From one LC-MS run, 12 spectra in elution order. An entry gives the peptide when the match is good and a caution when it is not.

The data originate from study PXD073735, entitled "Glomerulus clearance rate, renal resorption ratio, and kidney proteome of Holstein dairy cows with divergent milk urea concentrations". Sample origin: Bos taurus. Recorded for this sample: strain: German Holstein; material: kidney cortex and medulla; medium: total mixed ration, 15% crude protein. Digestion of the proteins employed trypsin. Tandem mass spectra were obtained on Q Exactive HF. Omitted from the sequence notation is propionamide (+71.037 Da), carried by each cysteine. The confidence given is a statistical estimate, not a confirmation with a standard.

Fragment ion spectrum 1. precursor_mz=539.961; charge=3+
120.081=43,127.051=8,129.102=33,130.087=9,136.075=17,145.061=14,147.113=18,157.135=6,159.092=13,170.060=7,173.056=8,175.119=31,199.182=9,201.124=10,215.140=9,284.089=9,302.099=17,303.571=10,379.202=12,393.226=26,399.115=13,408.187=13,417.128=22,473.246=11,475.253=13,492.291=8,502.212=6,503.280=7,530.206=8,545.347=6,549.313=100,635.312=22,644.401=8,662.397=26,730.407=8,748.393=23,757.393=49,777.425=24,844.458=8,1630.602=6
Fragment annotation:
m/z 175.119: y1
m/z 379.202: y6^2+
m/z 408.187: b3
m/z 492.291: y8^2+
m/z 549.313: y9^2+
m/z 635.312: b5
m/z 748.393: b6
m/z 757.393: y6
m/z 844.458: b7-NH3
Ranked matches:
- [Formyl]-ELHINLIPNKQDR: 80%

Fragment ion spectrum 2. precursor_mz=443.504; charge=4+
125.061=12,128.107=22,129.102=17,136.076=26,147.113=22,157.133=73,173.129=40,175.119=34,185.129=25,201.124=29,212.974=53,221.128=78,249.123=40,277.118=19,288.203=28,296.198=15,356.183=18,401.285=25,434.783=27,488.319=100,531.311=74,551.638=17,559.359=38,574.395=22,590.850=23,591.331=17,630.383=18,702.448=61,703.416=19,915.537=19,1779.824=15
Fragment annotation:
m/z 173.129: a2
m/z 175.119: y1
m/z 201.124: b2
m/z 288.203: y2
m/z 401.285: y3
m/z 488.319: y4
m/z 559.359: y5
m/z 590.850: y10^2+
m/z 915.537: y8
Ranked matches:
- VTFEIHKENLASILR isolated at M+1: 99%

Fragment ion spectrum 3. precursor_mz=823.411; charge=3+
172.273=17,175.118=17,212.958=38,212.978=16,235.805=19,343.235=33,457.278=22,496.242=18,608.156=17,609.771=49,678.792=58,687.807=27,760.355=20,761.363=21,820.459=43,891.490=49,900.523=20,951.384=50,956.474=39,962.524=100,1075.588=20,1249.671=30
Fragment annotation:
m/z 343.235: y3
m/z 457.278: y4
m/z 609.771: b12^2+
m/z 687.807: b14-H2O^2+
m/z 820.459: y7
m/z 891.490: y8
m/z 951.384: b9
m/z 962.524: y9
m/z 1249.671: y12
Ranked matches:
- SPQSN[Deamidated]HSPDPGLSSLAASYLNPVK isolated at M+1: 75%
- SPQ[Deamidated]SNHSPDPGLSSLAASYLNPVK isolated at M+1: 15%

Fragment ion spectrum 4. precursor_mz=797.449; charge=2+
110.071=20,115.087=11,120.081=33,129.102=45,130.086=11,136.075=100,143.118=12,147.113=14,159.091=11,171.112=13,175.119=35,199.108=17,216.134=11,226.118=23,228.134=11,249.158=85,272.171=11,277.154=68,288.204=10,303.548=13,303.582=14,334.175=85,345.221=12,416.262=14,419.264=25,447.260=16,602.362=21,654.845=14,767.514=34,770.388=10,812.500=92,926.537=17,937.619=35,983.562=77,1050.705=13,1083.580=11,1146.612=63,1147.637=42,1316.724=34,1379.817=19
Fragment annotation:
m/z 136.075: immonium Y
m/z 143.118: int. LG-CO
m/z 171.112: int. LG
m/z 175.119: y1
m/z 228.134: int. VAG
m/z 249.158: a2
m/z 277.154: b2
m/z 288.204: y2
m/z 334.175: b3
m/z 345.221: y3
m/z 416.262: y4
m/z 419.264: a4
m/z 447.260: b4
m/z 602.362: y6
m/z 812.500: y8
m/z 926.537: y9
m/z 983.562: y10
m/z 1146.612: y11
m/z 1316.724: y13
Ranked matches:
- YLGLYGNPLSVAGLR isolated at M+1: 99%

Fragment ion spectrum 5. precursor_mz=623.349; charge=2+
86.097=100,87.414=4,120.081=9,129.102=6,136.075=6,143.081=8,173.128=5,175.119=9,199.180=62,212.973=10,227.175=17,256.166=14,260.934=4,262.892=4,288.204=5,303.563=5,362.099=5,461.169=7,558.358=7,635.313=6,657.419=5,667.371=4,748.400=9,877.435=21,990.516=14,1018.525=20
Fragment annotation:
m/z 86.097: immonium L/I
m/z 143.081: b2
m/z 175.119: y1
m/z 199.180: int. LL-CO
m/z 227.175: int. LL
m/z 256.166: b3
m/z 288.204: y2
m/z 635.313: y4
m/z 748.400: y5
m/z 877.435: y6
m/z 990.516: y7
Ranked matches:
- AALLELW[Dioxidation]ELR: 85%

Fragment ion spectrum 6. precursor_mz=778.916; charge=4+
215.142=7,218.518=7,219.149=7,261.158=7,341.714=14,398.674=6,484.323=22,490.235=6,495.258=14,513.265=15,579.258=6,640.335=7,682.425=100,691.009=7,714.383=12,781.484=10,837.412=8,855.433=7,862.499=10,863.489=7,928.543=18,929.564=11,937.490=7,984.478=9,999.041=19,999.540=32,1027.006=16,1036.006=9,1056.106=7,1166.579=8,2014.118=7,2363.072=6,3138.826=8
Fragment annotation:
m/z 261.158: int. FL
m/z 341.714: y6^2+
m/z 484.323: y4
m/z 495.258: b6-H2O
m/z 513.265: b6
m/z 682.425: y6
m/z 781.484: y7
m/z 837.412: b10-H2O
m/z 855.433: b10
m/z 862.499: y15^2+
m/z 928.543: y8
m/z 984.478: b11-H2O
m/z 999.041: y18^2+
m/z 999.540: y18^2+ isotope
m/z 1027.006: b21-H2O^2+
m/z 1036.006: b21^2+
Ranked matches:
- TPAGSVPGTSFLGSEPIRDNSLFVPTPVLR isolated at M+1: 90%

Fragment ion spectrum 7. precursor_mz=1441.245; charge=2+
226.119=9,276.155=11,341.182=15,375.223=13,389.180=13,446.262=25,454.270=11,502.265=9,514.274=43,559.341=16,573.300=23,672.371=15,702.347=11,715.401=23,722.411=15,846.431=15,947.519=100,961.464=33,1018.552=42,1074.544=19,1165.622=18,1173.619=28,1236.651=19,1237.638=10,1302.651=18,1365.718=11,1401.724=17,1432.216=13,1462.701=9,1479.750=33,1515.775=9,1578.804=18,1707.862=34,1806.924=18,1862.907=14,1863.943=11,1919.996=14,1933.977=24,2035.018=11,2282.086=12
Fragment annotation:
m/z 226.119: int. PQ
m/z 276.155: y2
m/z 341.182: b4-H2O
m/z 375.223: y3
m/z 389.180: int. PQY
m/z 446.262: y4
m/z 454.270: b5-H2O
m/z 502.265: int. PQYL
m/z 559.341: y5
m/z 573.300: int. PQYLA
m/z 672.371: int. PQYLAV
m/z 715.401: b7
m/z 722.411: y6
m/z 846.431: b8
m/z 947.519: y8
m/z 961.464: b9
m/z 1018.552: y9
m/z 1074.544: b10
m/z 1165.622: y10
m/z 1173.619: b11
m/z 1236.651: y11
m/z 1302.651: b12
m/z 1365.718: y12
m/z 1401.724: b13
m/z 1432.216: precursor-NH3^2+
m/z 1462.701: y13-NH3
m/z 1479.750: y13
m/z 1515.775: b14
m/z 1578.804: y14
m/z 1707.862: y15
m/z 1806.924: y16
m/z 1862.907: b17
m/z 1919.996: y17
m/z 1933.977: b18
m/z 2035.018: y18
Ranked matches:
- TGLSLKDMDLVEVNEAFAPQYLAVEK isolated at M+1: 99%

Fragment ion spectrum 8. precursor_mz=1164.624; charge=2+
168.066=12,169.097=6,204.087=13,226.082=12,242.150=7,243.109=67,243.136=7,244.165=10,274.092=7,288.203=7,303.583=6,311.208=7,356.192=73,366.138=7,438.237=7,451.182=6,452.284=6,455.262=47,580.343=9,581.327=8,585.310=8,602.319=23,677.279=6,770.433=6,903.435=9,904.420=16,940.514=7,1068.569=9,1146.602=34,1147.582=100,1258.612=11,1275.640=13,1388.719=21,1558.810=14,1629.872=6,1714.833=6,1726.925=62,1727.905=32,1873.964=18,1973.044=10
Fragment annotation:
m/z 169.097: int. PA
m/z 226.082: b2-NH3
m/z 242.150: int. QI
m/z 243.109: b2
m/z 244.165: y2
m/z 356.192: b3
m/z 438.237: b4-NH3
m/z 452.284: int. ILQP
m/z 455.262: b4
m/z 580.343: int. PAGILQ
m/z 585.310: b5-NH3
m/z 602.319: b5
m/z 770.433: b7
m/z 940.514: b9
m/z 1147.582: y10
m/z 1258.612: y11-NH3
m/z 1275.640: y11
m/z 1388.719: y12
m/z 1558.810: y14
m/z 1629.872: y15
m/z 1726.925: y16
m/z 1873.964: y17
m/z 1973.044: y18
Ranked matches:
- NQIVFPAGILQPPFFSAQ[Deamidated]QPK: 55%
- NQIVFPAGILQPPFFSAQQ[Deamidated]PK: 40%
Too few site-determining ions to place the modification firmly.

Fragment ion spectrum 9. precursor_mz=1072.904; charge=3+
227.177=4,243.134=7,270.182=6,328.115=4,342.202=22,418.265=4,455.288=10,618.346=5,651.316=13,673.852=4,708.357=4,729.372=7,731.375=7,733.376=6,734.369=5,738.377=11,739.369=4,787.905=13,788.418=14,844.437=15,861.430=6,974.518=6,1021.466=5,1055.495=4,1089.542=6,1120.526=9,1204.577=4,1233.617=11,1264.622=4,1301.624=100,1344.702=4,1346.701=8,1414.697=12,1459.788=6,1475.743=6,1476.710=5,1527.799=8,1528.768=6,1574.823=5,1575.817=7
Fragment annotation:
m/z 227.177: int. IL
m/z 243.134: int. LE
m/z 328.115: int. PDD
m/z 342.202: b3
m/z 418.265: y4
m/z 455.288: b4
m/z 618.346: y6
m/z 651.316: y12^2+
m/z 729.372: b13-H2O^2+
m/z 733.376: y7
m/z 738.377: b13^2+
m/z 787.905: b14^2+
m/z 844.437: b7
m/z 861.430: y8
m/z 974.518: y9
m/z 1089.542: y10
m/z 1204.577: y11
m/z 1301.624: y12
m/z 1344.702: b12
m/z 1414.697: y13
m/z 1475.743: b13
m/z 1527.799: y14
m/z 1574.823: b14
m/z 1575.817: b14 isotope
Ranked matches:
- VLELPYEGKDLSMVILLPDDIQDEATGLK isolated at M+2: 99%

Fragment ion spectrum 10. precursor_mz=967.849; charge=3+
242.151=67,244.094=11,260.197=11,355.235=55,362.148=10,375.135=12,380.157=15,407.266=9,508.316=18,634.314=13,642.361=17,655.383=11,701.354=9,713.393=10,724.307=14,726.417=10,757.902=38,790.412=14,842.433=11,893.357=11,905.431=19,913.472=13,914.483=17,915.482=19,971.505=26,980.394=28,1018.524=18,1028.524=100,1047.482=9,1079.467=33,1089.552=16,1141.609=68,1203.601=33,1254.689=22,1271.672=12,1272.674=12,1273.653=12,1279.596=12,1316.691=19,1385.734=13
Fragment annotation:
m/z 242.151: b2
m/z 244.094: int. NE
m/z 260.197: y2
m/z 355.235: b3
m/z 375.135: int. NEM
m/z 407.266: y3
m/z 508.316: y4
m/z 655.383: y5
m/z 726.417: y6
m/z 757.902: b13^2+
m/z 914.483: y8
m/z 915.482: y8 isotope
m/z 971.505: y9
m/z 1028.524: y10
m/z 1141.609: y11
m/z 1254.689: y12
Ranked matches:
- IQLISNM[Oxidation]LDKVNEMIIGGGMAFTFLK isolated at M+2: 75%
- IQLISN[Deamidated]M[Oxidation]LDKVNEMIIGGGMAFTFLK isolated at M+1: 15%
A deamidated peptide is hard to tell from a heavier isotope of the unmodified one.

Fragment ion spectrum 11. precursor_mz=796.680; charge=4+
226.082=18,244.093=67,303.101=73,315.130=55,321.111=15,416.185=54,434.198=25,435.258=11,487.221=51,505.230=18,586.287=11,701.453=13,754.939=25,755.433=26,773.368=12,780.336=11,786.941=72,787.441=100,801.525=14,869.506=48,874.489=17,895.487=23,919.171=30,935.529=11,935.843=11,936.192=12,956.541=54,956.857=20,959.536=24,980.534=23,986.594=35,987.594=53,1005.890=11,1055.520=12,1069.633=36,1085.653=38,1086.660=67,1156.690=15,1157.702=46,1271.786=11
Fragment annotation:
m/z 226.082: b2-H2O
m/z 244.093: b2
m/z 315.130: b3
m/z 435.258: y7^2+
m/z 755.433: y6-NH3
m/z 869.506: y7
m/z 895.487: y23^3+
m/z 919.171: y24^3+
m/z 935.529: b9-NH3
m/z 956.541: y8
m/z 956.857: y25^3+
m/z 980.534: y26^3+
m/z 1069.633: y9
Ranked matches:
- NEALAALLRDGETLEELM[Oxidation]KLSPEELLLR isolated at M+1: 90%

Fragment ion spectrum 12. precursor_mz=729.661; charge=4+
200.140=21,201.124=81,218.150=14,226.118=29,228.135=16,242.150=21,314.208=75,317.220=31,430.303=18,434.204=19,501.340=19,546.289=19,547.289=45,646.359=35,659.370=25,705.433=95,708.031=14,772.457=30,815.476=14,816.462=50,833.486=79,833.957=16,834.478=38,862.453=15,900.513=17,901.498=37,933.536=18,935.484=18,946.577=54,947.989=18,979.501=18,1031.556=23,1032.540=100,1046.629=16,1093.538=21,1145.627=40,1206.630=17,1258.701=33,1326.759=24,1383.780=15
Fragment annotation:
m/z 226.118: int. PQ
m/z 242.150: int. QL
m/z 317.220: y3
m/z 430.303: y4
m/z 434.204: b4-H2O
m/z 501.340: y5
m/z 547.289: b5-H2O
m/z 646.359: b6-H2O
m/z 705.433: y7
m/z 816.462: b8-H2O
m/z 833.486: y8
m/z 833.957: b16-NH3^2+
m/z 834.478: b8
m/z 862.453: b17-NH3^2+
m/z 946.577: y9
m/z 1326.759: b12-H2O
m/z 1383.780: b13-H2O
Ranked matches:
- EPPQLVLGLHFLGPNAGEVIQGFALGIK isolated at M+1: 90%